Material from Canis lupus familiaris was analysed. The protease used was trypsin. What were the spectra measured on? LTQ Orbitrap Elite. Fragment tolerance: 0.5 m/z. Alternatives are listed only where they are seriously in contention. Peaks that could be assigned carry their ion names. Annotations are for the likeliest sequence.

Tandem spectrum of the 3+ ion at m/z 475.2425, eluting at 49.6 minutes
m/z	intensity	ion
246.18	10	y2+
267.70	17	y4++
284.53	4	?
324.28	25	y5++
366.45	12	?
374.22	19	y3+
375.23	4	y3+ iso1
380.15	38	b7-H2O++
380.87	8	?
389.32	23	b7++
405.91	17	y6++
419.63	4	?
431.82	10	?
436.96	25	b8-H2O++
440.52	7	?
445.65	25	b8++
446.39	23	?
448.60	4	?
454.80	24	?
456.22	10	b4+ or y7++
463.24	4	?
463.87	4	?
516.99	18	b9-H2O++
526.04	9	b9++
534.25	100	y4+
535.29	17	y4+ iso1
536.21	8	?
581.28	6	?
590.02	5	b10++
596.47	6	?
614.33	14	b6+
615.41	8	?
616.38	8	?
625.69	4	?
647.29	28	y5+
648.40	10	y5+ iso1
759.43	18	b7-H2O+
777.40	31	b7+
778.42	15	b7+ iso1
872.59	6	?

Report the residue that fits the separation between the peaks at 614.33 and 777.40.
The separation is 163.07, consistent with tyrosine (Y) at residue mass 163.06.

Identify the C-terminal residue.
Arginine, written R.

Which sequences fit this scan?
1. REVAGTYLC(cam)QAR (99%)

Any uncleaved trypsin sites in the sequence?
Missed cleavage count: 1; located after R1.

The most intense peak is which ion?
Peak m/z 534.25 -> y4+: the last 4 residues (CQAR), charge 1+.